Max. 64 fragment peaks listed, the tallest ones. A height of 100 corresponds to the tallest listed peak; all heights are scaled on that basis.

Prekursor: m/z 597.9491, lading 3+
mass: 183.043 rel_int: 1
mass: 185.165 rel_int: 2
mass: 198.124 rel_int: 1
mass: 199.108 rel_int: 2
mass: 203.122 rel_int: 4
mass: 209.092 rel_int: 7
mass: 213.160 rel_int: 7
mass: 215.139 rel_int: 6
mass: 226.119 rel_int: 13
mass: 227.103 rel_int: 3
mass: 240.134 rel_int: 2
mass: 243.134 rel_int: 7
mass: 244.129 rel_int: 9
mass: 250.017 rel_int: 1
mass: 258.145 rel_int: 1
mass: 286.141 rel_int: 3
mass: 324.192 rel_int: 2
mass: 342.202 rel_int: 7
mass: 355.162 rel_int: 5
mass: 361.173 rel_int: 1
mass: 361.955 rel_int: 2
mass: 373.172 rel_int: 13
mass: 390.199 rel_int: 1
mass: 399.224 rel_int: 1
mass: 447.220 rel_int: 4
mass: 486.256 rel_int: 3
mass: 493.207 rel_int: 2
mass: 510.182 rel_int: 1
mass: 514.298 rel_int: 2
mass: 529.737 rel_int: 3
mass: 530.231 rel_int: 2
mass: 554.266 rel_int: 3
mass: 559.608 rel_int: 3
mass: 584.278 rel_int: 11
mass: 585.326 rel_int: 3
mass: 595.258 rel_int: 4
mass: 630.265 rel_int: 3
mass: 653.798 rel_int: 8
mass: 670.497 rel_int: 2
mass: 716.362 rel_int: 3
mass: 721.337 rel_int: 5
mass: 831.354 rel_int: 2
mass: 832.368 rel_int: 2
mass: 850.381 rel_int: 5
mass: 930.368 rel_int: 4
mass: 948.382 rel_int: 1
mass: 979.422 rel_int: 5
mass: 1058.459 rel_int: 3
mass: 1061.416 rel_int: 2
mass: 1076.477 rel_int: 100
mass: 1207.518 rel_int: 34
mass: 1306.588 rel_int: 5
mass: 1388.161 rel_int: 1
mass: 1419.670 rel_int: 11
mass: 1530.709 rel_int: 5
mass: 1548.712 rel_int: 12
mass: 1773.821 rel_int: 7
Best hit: DKEIVMPEEHHGNEK
Certainty: confident, 99%
Modified residues: none
Formula: C75H118N22O27S
Calculated mass: 1790.8257 Da
Share of listed intensity explained: 86%
Backbone bonds with an ion: 12 of 14
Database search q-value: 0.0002
Protein: ARF guanine-nucleotide exchange factor 2 (GEA2, P39993)
Protein positions: 753-767
Measured neutral mass: 1790.825 Da
Fragment ions:
185.17: int(IV-CO)
213.16: int(IV)
215.14: int(EI-CO)
226.12: b2-H2O
227.10: b2-NH3
243.13: int(EI)
244.13: b2
258.15: y2-H2O
324.19: int(EIV-H2O)
342.20: int(EIV)
355.16: b3-H2O
361.17: y6^2+
373.17: b3
390.20: y3
447.22: y4
486.26: b4
493.21: int(PEEH)
529.74: y9-H2O^2+
530.23: y9-NH3^2+
559.61: y14^3+
584.28: y5
585.33: b5
595.26: y10-H2O^2+
630.27: int(PEEHH)
653.80: y11^2+
716.36: b6
721.34: y6
832.37: y7-H2O
850.38: y7
979.42: y8
1058.46: y9-H2O
1076.48: y9
1207.52: y10
1306.59: y11
1419.67: y12
1530.71: y13-H2O
1548.71: y13

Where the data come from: Sample origin: Saccharomyces cerevisiae. The sample: material: affinity pull-down eluate. Digestion enzyme: trypsin. Measured on Orbitrap Fusion Lumos. Charge deconvolution was applied to those fragments whose charge was readable.